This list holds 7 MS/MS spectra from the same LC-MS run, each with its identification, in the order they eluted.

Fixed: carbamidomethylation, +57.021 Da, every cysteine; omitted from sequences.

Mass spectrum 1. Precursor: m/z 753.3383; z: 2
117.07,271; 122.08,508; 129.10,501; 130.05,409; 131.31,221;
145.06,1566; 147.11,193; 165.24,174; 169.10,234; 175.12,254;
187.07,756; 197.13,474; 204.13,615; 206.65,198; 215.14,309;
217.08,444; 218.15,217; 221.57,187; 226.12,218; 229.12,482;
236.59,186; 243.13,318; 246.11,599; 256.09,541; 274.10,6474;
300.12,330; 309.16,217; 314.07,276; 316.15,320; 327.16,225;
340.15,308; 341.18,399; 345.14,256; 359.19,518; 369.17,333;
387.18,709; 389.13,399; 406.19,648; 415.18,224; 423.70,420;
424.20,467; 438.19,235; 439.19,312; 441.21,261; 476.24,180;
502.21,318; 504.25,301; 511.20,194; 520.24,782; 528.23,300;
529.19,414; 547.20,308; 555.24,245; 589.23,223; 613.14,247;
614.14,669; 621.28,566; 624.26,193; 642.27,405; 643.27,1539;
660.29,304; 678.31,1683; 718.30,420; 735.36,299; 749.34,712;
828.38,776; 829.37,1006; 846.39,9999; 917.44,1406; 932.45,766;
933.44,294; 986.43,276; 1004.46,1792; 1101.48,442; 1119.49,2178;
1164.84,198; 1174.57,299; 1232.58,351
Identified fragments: 117.07 -> a2, 129.10 -> y1-H2O, 145.06 -> b2, 147.11 -> y1, 169.10 -> internal-AP, 187.07 -> internal-GE, 204.13 -> y2, 215.14 -> internal-EI-CO, 226.12 -> internal-PAG, 229.12 -> internal-ID, 243.13 -> internal-EI, 246.11 -> a3, 256.09 -> b3-H2O, 274.10 -> b3, 359.19 -> a4, 369.17 -> b4-H2O, 387.18 -> b4, 406.19 -> y4, 415.18 -> internal-GEID, 423.70 -> y9²⁺, 441.21 -> internal-PAGTN, 502.21 -> b5, 520.24 -> y5, 621.28 -> y6, 642.27 -> b7-H2O, 660.29 -> b7, 678.31 -> y7, 749.34 -> y8, 828.38 -> b9, 829.37 -> y9-NH3, 846.39 -> y9, 917.44 -> y10, 986.43 -> b11, 1004.46 -> y11, 1101.48 -> y12-H2O, 1119.49 -> y12, 1232.58 -> y13
Candidates:
- SGEIDSAPAGTNSDGK 99%
Calculated monoisotopic mass: 1504.6641 Da

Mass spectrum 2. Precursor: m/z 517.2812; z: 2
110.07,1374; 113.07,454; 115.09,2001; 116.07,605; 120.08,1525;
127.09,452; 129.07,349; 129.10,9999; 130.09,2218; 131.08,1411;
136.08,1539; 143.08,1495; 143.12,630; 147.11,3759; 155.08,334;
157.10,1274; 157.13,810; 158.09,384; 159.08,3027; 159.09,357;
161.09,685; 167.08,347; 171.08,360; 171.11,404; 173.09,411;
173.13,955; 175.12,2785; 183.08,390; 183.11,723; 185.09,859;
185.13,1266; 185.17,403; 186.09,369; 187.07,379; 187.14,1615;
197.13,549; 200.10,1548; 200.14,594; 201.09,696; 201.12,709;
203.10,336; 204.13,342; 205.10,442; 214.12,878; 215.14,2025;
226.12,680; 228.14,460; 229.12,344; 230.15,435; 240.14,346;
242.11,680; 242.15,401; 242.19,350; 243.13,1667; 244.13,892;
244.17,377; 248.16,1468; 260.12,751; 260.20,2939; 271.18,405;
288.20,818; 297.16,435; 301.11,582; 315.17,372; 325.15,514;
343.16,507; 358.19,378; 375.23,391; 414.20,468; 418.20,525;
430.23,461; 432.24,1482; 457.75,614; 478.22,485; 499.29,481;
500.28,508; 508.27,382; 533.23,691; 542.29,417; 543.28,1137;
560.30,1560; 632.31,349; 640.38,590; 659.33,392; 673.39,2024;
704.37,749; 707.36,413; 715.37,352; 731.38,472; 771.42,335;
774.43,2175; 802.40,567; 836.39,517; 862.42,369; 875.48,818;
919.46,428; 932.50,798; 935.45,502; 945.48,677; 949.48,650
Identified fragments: 129.10 -> y1-H2O, 130.09 -> y1-NH3, 131.08 -> a2, 147.11 -> y1, 159.08 -> b2, 242.11 -> b3-H2O, 242.19 -> y2-H2O, 260.12 -> b3, 260.20 -> y2, 301.11 -> internal-QGD, 343.16 -> b4-H2O, 375.23 -> y3, 414.20 -> internal-LQGD, 432.24 -> y4, 457.75 -> y9-H2O²⁺, 508.27 -> precursor-H2O²⁺, 542.29 -> y5-H2O, 543.28 -> y5-NH3, 560.30 -> y5, 659.33 -> b7, 673.39 -> y6, 774.43 -> y7, 875.48 -> y8, 932.50 -> y9
Candidates:
- TGTTLQGDLK 99%
Calculated monoisotopic mass: 1032.5451 Da

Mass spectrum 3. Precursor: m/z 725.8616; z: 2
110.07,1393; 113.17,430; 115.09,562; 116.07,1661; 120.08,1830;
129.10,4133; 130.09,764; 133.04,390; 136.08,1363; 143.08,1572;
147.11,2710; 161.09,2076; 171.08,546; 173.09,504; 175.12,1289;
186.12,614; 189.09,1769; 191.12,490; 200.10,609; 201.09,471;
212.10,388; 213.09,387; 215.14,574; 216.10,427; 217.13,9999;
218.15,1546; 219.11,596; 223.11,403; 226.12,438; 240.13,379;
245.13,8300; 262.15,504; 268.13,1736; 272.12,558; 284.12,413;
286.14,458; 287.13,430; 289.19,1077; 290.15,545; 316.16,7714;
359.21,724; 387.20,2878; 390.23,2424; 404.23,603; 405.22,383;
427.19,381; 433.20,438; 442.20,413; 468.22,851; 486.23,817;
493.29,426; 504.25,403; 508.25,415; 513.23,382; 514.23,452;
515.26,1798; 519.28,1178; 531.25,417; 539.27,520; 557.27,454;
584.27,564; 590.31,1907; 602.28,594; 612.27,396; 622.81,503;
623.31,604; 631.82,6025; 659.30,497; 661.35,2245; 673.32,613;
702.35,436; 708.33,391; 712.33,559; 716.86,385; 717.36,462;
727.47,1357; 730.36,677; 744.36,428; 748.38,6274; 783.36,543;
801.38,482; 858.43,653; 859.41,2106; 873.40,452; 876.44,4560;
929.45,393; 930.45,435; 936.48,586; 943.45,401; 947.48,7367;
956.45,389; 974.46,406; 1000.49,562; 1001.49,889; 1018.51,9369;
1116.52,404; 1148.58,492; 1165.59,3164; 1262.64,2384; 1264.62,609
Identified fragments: 115.09 -> internal-AA-CO, 120.08 -> Imm-F, 129.10 -> y1-H2O, 130.09 -> y1-NH3, 143.08 -> internal-AA, 147.11 -> y1, 161.09 -> a2, 171.08 -> b2-H2O, 173.09 -> internal-TA, 189.09 -> b2, 191.12 -> internal-FA-CO, 200.10 -> internal-AQ, 201.09 -> internal-AE, 216.10 -> internal-QS, 217.13 -> internal-PF-CO, 219.11 -> internal-FA, 245.13 -> internal-PF, 268.13 -> b3-H2O, 272.12 -> internal-AAE, 286.14 -> b3, 287.13 -> internal-AQS, 289.19 -> y3, 316.16 -> internal-PFA, 387.20 -> internal-PFAA, 390.23 -> y4, 433.20 -> b4, 486.23 -> b5-H2O, 504.25 -> b5, 515.26 -> internal-PFAAQ, 519.28 -> y5, 557.27 -> b6-H2O, 590.31 -> y6, 622.81 -> y13-H2O²⁺, 623.31 -> y13-NH3²⁺, 631.82 -> y13²⁺, 661.35 -> y7, 716.86 -> precursor-H2O²⁺, 717.36 -> precursor-H2O²⁺ M+1, 748.38 -> y8, 858.43 -> y9-H2O, 859.41 -> y9-NH3, 876.44 -> y9, 930.45 -> y10-NH3, 947.48 -> y10, 1001.49 -> y11-NH3, 1018.51 -> y11, 1165.59 -> y12, 1262.64 -> y13
Candidates:
- STPFAAQSAAETAAK 99%
Calculated monoisotopic mass: 1449.7100 Da

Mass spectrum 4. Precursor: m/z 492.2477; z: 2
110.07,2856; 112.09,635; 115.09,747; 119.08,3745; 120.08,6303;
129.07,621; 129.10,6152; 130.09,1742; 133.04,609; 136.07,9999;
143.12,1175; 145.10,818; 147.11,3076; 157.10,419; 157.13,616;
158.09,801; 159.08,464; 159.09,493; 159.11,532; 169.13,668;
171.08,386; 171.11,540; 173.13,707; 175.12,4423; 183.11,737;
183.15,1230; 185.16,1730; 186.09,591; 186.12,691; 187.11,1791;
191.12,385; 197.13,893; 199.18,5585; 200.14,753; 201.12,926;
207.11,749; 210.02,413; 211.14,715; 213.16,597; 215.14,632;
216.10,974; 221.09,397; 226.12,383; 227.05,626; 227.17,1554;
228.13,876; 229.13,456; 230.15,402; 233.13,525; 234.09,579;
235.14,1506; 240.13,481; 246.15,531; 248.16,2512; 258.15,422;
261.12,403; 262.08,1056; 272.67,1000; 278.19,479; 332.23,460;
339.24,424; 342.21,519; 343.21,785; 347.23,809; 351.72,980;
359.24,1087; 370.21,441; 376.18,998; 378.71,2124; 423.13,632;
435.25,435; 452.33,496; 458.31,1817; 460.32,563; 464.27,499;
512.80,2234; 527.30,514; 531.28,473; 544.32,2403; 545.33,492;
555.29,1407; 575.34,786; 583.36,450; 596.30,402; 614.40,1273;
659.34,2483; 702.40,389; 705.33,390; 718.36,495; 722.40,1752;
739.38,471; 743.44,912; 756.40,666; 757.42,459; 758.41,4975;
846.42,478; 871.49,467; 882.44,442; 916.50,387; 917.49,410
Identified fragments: 120.08 -> Imm-F, 129.10 -> y1-H2O, 130.09 -> y1-NH3, 133.04 -> Imm-C(cam), 147.11 -> y1, 230.15 -> y2-H2O, 234.09 -> a2, 248.16 -> y2, 262.08 -> b2, 347.23 -> y3, 575.34 -> y5, 722.40 -> y6, 882.44 -> y7
Candidates:
- TCFDIVTK 99%
Calculated monoisotopic mass: 982.4794 Da

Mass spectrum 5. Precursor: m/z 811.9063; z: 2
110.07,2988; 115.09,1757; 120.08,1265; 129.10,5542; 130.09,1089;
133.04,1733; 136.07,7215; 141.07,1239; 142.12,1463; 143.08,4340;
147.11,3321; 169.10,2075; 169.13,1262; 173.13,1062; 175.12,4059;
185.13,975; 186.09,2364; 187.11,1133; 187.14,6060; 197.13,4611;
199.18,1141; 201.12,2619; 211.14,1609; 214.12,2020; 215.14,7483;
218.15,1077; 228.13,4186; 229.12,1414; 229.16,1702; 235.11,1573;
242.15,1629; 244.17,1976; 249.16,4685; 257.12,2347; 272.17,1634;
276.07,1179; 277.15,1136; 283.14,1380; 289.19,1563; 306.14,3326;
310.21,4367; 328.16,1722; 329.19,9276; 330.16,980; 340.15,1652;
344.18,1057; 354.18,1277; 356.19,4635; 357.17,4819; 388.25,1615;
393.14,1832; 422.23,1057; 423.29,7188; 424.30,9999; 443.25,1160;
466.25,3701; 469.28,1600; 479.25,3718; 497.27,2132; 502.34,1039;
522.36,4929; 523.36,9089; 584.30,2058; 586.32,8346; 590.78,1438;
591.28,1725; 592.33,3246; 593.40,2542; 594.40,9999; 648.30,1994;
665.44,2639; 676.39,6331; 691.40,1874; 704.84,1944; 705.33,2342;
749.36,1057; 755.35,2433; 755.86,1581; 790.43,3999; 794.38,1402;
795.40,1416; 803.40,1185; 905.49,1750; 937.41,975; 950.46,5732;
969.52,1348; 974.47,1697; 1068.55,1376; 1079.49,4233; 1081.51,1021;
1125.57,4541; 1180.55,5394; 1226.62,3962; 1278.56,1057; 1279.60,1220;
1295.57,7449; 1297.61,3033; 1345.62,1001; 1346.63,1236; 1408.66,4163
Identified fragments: 110.07 -> Imm-H, 133.04 -> Imm-C(cam), 175.12 -> y1, 187.14 -> a2, 197.13 -> b2-H2O, 215.14 -> b2, 272.17 -> y2, 310.21 -> b3-H2O, 329.19 -> y3, 443.25 -> b4, 466.25 -> y4, 590.78 -> y10²⁺, 591.28 -> y10²⁺ M+1, 648.30 -> y11²⁺, 676.39 -> y6, 704.84 -> y12²⁺, 755.35 -> y13²⁺, 790.43 -> y7, 803.40 -> precursor-NH3²⁺, 950.46 -> y8, 1079.49 -> y9, 1180.55 -> y10, 1278.56 -> y11-NH3, 1295.57 -> y11, 1408.66 -> y12
Candidates:
- ITLDTECNPLHGPR 90%
Calculated monoisotopic mass: 1621.7882 Da

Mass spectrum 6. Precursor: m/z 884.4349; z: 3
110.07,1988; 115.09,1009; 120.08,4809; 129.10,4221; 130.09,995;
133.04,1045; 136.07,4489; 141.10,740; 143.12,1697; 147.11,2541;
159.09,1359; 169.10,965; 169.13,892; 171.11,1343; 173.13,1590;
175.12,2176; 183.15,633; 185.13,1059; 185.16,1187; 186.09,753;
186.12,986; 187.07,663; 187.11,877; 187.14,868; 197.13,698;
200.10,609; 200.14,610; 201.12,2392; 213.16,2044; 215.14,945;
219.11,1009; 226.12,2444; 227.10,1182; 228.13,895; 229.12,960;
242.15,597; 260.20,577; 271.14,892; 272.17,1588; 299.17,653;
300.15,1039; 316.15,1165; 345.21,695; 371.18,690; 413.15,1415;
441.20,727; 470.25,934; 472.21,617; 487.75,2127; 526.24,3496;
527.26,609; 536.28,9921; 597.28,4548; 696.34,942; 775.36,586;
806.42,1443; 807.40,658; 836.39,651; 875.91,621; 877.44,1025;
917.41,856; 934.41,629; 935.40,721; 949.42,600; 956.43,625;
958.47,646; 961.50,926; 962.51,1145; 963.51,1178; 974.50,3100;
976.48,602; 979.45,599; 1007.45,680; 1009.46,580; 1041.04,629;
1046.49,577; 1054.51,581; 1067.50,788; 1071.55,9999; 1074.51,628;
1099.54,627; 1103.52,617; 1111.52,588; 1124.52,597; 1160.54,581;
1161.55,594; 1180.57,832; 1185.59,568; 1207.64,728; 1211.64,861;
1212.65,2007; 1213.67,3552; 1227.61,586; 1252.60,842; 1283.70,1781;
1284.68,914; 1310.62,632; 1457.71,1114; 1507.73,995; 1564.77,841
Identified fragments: 120.08 -> Imm-F, 136.07 -> Imm-Y, 159.09 -> Imm-W, 173.13 -> a2, 175.12 -> y1, 201.12 -> b2, 226.12 -> internal-PAG, 299.17 -> internal-QAV, 300.15 -> internal-LDA, 316.15 -> b3, 487.75 -> y9²⁺, 536.28 -> y10²⁺, 806.42 -> y7, 877.44 -> y8, 917.41 -> b9-H2O, 974.50 -> y9, 1071.55 -> y10, 1160.54 -> b11, 1161.55 -> b11 M+1
Candidates:
- SLDAGSWFAPQYTGVPPAGFEQAVR 90%
Calculated monoisotopic mass: 2650.2816 Da

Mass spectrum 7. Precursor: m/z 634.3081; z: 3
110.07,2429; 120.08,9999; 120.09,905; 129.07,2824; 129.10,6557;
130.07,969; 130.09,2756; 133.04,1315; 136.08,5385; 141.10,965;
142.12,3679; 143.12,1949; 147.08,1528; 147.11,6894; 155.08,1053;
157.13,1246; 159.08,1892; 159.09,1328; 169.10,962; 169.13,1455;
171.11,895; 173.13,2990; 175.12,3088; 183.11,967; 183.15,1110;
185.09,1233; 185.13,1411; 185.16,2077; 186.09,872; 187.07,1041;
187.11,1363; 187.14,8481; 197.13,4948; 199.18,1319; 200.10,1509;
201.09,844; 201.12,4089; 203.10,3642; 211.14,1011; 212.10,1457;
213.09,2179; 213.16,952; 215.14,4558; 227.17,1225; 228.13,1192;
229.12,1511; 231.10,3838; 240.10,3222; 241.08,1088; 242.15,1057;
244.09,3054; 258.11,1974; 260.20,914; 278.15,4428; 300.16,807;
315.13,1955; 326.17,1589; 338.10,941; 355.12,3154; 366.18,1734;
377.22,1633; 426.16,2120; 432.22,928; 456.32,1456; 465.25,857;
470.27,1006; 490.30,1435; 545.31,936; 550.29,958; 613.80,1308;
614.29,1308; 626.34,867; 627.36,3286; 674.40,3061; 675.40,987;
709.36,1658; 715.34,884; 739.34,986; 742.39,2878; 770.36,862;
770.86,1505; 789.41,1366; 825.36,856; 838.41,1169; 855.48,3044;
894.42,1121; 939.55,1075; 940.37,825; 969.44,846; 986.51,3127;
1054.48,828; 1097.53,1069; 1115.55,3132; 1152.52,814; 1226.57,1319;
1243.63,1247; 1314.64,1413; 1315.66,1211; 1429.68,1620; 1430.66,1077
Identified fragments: 110.07 -> Imm-H, 129.10 -> y1-H2O, 130.09 -> y1-NH3, 147.11 -> y1, 187.14 -> a2, 197.13 -> b2-H2O, 215.14 -> b2, 278.15 -> y2, 315.13 -> internal-QDA, 326.17 -> b3-H2O, 366.18 -> internal-IDH, 377.22 -> y3, 465.25 -> internal-DHLV, 490.30 -> y4, 613.80 -> y10-NH3²⁺, 627.36 -> y5, 715.34 -> y12²⁺, 742.39 -> y6, 770.36 -> y13-H2O²⁺, 770.86 -> y13-NH3²⁺, 855.48 -> y7, 894.42 -> y15²⁺, 986.51 -> y8, 1097.53 -> y9-H2O, 1115.55 -> y9, 1226.57 -> y10-NH3, 1243.63 -> y10, 1314.64 -> y11, 1429.68 -> y12
Candidates:
- ITEQDAQEMIDHLVMK 99%
Calculated monoisotopic mass: 1899.9070 Da

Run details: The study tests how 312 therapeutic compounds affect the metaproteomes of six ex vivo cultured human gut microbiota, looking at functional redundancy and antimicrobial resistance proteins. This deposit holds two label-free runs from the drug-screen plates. Ex vivo fecal microbiota cultured with drugs; proteins trypsin-digested; label-free nanoLC-MS/MS on C18 tip column, 1 h gradient, Orbitrap Exploris 480, DDA top-15 HCD. Experimental condition: organism: human gut metagenome; material: feces (ex vivo cultured gut microbiota). Digestion protease: trypsin. Mass spectrometer: Orbitrap Exploris 480. Fragmentation method: HCD.